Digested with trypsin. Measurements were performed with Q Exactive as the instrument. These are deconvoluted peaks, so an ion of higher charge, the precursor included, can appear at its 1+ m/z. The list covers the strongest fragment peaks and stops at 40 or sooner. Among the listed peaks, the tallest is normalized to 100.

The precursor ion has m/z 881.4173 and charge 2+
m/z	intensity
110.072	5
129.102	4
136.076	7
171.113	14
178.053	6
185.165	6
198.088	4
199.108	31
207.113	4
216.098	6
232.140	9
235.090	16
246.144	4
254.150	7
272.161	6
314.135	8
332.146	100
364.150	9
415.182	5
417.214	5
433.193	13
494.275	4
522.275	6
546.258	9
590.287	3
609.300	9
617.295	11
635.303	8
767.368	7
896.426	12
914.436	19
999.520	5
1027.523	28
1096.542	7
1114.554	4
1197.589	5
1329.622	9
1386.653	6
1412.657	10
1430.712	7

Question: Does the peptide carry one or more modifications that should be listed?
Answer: No modifications to list.

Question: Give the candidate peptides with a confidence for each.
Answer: VLDGHSGTFISTNTPTD, probability 99%

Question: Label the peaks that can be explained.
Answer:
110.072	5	immonium H
129.102	4	?
136.076	7	?
171.113	14	internal TP-CO
178.053	6	?
185.165	6	a2
198.088	4	internal TN-H2O
199.108	31	internal TP
207.113	4	?
216.098	6	internal TN
232.140	9	?
235.090	16	y2
246.144	4	?
254.150	7	?
272.161	6	?
314.135	8	y3-H2O
332.146	100	y3
364.150	9	?
415.182	5	y4-H2O
417.214	5	?
433.193	13	y4
494.275	4	?
522.275	6	?
546.258	9	?
590.287	3	?
609.300	9	b6
617.295	11	?
635.303	8	?
767.368	7	b8
896.426	12	b9-H2O
914.436	19	b9
999.520	5	?
1027.523	28	b10
1096.542	7	b11-H2O
1114.554	4	b11
1197.589	5	b12-H2O
1329.622	9	?
1386.653	6	?
1412.657	10	?
1430.712	7	?

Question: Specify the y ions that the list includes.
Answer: y2, y3 and y4.